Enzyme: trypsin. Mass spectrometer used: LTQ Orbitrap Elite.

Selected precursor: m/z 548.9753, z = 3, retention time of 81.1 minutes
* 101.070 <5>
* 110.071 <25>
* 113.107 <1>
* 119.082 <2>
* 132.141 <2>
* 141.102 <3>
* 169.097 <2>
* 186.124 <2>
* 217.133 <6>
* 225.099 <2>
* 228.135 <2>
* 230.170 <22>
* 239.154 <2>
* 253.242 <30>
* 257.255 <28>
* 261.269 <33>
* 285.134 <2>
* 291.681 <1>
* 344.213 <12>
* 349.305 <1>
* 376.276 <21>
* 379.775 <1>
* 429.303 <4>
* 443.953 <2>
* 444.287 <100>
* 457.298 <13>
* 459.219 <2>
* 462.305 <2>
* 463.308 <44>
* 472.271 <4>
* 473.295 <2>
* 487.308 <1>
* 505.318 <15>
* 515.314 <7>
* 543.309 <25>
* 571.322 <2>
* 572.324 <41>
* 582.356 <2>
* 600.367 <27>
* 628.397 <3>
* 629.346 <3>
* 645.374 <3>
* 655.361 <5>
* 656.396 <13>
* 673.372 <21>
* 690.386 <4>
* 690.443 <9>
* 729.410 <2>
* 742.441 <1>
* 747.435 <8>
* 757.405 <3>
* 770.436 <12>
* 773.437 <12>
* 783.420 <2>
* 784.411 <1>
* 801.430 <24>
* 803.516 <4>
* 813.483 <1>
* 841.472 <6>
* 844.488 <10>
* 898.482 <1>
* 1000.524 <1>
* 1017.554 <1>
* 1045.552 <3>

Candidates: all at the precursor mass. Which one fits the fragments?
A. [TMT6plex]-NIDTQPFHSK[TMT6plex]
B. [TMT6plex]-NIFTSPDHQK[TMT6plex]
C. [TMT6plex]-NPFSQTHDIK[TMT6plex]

Answer: A
Matches (b and y ions) = 12 for A, 3 for B and 2 for C.

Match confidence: 99%
Matched peaks: 376.28: y1 | 463.31: y2 | 600.37: y3 | 747.44: y4 | 844.49: y5 | 344.21: b1 | 457.30: b2 | 572.32: b3 | 673.37: b4 | 801.43: b5 | 898.48: b6 | 1045.55: b7 | 582.36: y3-H2O | 291.68: y3-H2O++ | 655.36: b4-H2O | 783.42: b5-H2O | 784.41: b5-NH3 | 429.30: a2 | 645.37: a4 | 773.44: a5 | 1017.55: a7 | 225.10: internal HS | 285.13: internal FH | 101.07: imm(Q) | 110.07: imm(H) | 230.17: whole tag